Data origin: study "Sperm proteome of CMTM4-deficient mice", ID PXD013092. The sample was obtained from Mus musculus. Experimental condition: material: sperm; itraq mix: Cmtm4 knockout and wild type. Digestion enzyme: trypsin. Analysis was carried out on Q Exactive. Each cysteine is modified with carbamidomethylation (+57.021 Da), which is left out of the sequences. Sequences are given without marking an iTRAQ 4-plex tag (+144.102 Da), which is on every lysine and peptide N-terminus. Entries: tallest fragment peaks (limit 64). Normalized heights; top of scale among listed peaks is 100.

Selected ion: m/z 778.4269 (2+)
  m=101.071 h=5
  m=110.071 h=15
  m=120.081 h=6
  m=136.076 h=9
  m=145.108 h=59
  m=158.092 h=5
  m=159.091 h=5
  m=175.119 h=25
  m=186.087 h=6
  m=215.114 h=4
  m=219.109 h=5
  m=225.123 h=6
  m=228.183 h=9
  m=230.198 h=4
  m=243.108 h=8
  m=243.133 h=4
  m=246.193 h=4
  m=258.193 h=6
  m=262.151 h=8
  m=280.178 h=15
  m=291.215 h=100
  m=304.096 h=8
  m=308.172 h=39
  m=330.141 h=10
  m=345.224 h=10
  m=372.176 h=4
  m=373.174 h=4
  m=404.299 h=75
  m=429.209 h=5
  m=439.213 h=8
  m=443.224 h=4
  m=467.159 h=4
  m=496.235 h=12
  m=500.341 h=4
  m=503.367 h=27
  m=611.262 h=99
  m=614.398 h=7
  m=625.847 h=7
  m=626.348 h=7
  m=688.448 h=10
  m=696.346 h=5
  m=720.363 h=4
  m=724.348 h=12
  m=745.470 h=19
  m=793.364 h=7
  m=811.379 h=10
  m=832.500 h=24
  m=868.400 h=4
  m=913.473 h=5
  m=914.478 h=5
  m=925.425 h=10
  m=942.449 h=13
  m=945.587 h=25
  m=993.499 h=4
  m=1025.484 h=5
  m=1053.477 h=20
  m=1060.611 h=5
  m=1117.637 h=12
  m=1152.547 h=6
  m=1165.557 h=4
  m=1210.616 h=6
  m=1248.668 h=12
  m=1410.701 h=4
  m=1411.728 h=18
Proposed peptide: YMGDLSGGQVLK
Assignment confidence: 90%
Modifications: only the fixed ones; Formula: C63[13C]6H114N16[15N]2O20S; Calculated mass: 1554.8319 Da; Matched intensity: 77%; Bonds covered: 11 of 11; Organism: Mus musculus
Fragment ions:
| m/z | ion |
|---|---|
| 291.215 | y1 |
| 404.299 | y2 |
| 503.367 | y3 |
| 688.448 | y5 |
| 745.470 | y6 |
| 832.500 | y7 |
| 945.587 | y8 |
| 1060.611 | y9 |
| 1117.637 | y10 |
| 1248.668 | y11 |
| 308.172 | b1 |
| 439.213 | b2 |
| 496.235 | b3 |
| 611.262 | b4 |
| 724.348 | b5 |
| 811.379 | b6 |
| 868.400 | b7 |
| 925.425 | b8 |
| 1053.477 | b9 |
| 1152.547 | b10 |
| 614.398 | y4-17 |
| 793.364 | b6-18 |
| 280.178 | a1 |
| 696.346 | a5 |
| 1025.484 | a9 |
| 158.092 | internal GQ-28 |
| 186.087 | internal GQ |
| 243.108 | internal GGQ |
| 304.096 | internal MGD |
| 330.141 | internal SGGQ |
| 373.174 | internal GDLS |
| 101.071 | immonium Q |
| 136.076 | immonium Y |
| 145.108 | whole tag |